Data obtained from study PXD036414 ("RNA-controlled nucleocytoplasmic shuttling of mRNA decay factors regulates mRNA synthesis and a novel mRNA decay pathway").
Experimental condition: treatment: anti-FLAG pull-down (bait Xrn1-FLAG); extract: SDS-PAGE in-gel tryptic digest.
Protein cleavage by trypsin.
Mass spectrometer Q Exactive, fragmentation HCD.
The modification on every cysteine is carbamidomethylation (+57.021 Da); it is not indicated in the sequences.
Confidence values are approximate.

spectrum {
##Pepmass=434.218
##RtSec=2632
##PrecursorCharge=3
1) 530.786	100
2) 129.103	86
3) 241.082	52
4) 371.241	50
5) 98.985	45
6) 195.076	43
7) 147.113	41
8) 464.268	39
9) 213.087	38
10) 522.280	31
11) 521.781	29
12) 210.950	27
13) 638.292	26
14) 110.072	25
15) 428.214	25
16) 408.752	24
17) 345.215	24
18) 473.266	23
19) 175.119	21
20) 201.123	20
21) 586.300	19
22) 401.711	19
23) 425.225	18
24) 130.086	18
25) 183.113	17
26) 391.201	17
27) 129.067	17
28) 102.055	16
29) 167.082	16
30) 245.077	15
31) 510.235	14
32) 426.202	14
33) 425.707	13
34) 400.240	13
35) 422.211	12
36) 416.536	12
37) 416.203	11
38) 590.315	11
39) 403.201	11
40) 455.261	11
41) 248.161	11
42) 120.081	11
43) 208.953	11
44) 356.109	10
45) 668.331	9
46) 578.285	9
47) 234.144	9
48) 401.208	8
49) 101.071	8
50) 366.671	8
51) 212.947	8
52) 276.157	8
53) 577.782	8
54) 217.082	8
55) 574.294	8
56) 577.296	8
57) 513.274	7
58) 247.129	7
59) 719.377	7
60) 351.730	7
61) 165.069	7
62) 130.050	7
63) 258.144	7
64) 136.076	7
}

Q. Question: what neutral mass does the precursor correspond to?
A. 1299.632 Da, found by subtracting 1.00728 from the m/z and multiplying the difference by 3.

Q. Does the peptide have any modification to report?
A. Yes, this peptide has cyclisation to pyroglutamate on the N-terminus.

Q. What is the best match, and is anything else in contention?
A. [Gln->pyro-Glu]-QEDENTKKPTK (secure)

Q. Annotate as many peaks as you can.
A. y1 +K 147.113; y2 +T 248.161; y3 +P 345.215; y6 2+ +TKK 351.730; y7 2+ +N 408.752; y9 2+ +DE 530.786; b2 +[Gln->pyro-Glu]-QE 241.082; b3 +D 356.109; y1-H2O 129.103; y1-NH3 130.086; y7-NH3 2+ 400.240; y8-H2O 2+ 464.268; y9-H2O 2+ 521.781; y10-H2O 2+ 586.300; a2 213.087; prec-H2O 3+ 428.214; Imm-Q 101.071; Imm-E 102.055; y9-H2O 2+ iso1 522.280

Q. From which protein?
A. Nucleolar protein 12 (NOP12, Q08208), residues 349 to 359.

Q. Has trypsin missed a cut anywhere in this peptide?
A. 1; cleavage was missed after K7.